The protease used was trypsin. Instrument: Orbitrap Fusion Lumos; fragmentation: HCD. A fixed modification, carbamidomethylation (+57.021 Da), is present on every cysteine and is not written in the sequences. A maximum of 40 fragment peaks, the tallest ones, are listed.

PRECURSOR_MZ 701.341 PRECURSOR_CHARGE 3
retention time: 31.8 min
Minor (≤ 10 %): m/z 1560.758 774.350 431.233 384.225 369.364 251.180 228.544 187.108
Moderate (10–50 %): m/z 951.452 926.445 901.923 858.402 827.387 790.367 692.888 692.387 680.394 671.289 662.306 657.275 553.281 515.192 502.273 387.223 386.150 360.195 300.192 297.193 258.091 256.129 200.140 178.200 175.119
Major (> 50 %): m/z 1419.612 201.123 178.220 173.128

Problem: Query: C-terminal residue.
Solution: R, that is, arginine.

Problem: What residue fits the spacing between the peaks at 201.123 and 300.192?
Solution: Observed 99.069, residue mass 99.068, matched to valine (V).

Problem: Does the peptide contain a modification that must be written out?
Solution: No.

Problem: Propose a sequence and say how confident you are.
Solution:
1) TVVSPAKPSCEGVQCAAGQR (firm, 99%)

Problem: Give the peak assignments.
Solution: 173.13 a2 | 1419.61 y13 | 201.12 b2 | 951.45 y18 2+ | 662.31 y6 | 297.19 int PAK | 790.37 y7 | 901.92 y17 2+ | 858.40 y16 2+ | 175.12 y1 | 200.14 int AK | 300.19 b3 | 256.13 int SPA | 827.39 b16-H2O 2+ | 360.20 y3 | 502.27 y5 | 387.22 b4 | 431.23 y4 | 774.35 y14 2+ | 384.23 int SPAK | 187.11 int VS

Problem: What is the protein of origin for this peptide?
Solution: VWFD domain-containing protein (EGK_10612, G7NNL6), residues 460 to 479.

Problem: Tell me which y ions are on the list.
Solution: y1, y3, y4, y5, y6, y7, y13, y14, y16, y17 and y18.

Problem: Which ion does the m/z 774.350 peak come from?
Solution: Ion y14 2+ is the peak at m/z 774.350: the last 14 residues (KPSCEGVQCAAGQR), charge 2+.